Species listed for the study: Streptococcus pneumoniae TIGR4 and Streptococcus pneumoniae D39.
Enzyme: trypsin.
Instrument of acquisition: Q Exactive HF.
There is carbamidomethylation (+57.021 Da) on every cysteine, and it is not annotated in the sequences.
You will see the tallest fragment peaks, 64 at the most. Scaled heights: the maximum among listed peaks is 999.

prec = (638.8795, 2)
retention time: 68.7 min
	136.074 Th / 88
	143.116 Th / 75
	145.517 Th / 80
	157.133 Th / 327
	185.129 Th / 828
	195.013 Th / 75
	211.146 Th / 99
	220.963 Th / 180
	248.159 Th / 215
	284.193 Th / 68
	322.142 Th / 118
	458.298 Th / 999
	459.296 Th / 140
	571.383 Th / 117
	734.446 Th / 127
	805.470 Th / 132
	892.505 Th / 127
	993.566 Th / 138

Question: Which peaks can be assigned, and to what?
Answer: 248.16 = y2 +TK | 458.30 = y4 +PL | 571.38 = y5 +L | 734.45 = y6 +Y | 805.47 = y7 +A | 892.51 = y8 +S | 993.57 = y9 +T | 185.13 = b2 +IA | 284.19 = b3 +V | 157.13 = a2 | 211.15 = int(LP) | 322.14 = int(SAY) | 136.07 = immonium Y

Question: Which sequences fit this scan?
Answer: IAVTSAYLPLTK [almost certain, 99%]